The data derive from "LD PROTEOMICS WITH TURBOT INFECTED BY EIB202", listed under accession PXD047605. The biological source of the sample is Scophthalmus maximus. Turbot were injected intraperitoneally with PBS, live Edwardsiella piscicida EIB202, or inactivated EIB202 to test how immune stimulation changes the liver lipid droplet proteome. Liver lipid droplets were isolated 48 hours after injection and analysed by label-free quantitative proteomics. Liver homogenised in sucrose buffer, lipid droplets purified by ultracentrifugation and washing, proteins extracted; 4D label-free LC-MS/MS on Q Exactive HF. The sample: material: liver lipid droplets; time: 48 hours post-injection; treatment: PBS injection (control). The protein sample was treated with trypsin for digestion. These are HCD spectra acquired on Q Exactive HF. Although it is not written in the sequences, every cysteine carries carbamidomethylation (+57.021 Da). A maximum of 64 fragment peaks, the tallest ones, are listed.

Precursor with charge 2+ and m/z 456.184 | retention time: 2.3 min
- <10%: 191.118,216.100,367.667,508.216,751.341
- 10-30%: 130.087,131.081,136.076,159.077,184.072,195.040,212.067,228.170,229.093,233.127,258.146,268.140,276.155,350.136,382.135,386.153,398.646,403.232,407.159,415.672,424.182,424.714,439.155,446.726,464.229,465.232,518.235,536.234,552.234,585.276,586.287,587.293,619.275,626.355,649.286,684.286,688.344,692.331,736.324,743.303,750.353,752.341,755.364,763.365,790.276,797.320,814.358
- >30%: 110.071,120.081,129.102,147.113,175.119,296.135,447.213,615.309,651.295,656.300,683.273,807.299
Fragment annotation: y1 147.113, y2 276.155, y4 552.234, y5 683.273, y6 797.320, b2 229.093, y1-H2O 129.102, y1-NH3 130.087, y2-H2O 258.146, y5-CH4SO 619.275, b2-NH3 212.067, prec-CH4SO^2 424.182
Top hit: NNMEM[Oxidation]EK
How sure: toss-up
Competing matches: NNM[Oxidation]EMEK [toss-up]
Neutral mass: 910.353 Da